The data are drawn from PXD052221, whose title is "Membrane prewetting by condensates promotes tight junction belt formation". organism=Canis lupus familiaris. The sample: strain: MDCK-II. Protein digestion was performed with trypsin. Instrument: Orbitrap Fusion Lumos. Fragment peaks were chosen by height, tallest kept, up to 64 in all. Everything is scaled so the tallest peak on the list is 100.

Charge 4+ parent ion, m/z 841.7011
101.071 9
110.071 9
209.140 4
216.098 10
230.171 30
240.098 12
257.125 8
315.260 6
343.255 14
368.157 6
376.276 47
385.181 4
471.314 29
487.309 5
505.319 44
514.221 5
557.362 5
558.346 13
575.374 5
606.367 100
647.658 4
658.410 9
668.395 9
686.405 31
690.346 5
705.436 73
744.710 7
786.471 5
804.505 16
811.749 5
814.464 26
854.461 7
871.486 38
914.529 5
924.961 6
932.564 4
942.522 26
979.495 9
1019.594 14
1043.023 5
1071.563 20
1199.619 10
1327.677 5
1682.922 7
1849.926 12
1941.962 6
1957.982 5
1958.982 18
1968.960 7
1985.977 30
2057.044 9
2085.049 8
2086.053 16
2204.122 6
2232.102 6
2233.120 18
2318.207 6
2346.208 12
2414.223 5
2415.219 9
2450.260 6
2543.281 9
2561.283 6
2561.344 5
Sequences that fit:
#1 (+229.16)-IQSQQGAEQQQQQHHVFISQVVTEK(+229.16), probability 99%
PTMs: a TMT 6/10/11-plex tag on the N-terminus and a TMT 6/10/11-plex tag on K25; Calculated mass: 3362.7737 Da; Error: +0.5 ppm; Backbone bonds with an ion: 21 of 24; Protein match: Protein transport protein Sec31A (SEC31A, A0A8C0Z5D1); Position in protein: 412-436; Organism: Canis lupus; Order not fixed by the main ion series: Q11-H14
Ions assigned: 606.367 y3 | 705.436 y4 | 376.276 y1 | 505.319 y2 | 871.486 b6 | 686.405 b4 | 1985.977 b15 | 230.171 tag ion | 471.314 b2 | 942.522 b7 | 814.464 b5 | 1071.563 b8 | 2086.053 b16 isotope | 804.505 y5 | 343.255 b1 | 1019.594 y7 | 558.346 b3 | 216.098 int QS | 1199.619 b9 | 2057.044 a16 | 2415.219 b19-NH3 | 658.410 a4 | 2543.281 b20-NH3 | 101.071 Q immonium | 110.071 H immonium | 668.395 b4-H2O | 257.125 int QQ | 2085.049 b16 | 1968.960 b15-NH3 | 854.461 b6-NH3 | 744.710 b17^3+ | 2232.102 b17 | 315.260 a1 | 924.961 b14^2+ | 2204.122 a17 | 487.309 y2-H2O | 1327.677 b10 | 914.529 a7 | 1957.982 a15 | 786.471 a5 | 1043.023 b16^2+ | 2414.223 b19-H2O | 932.564 y6 | 385.181 int QQQ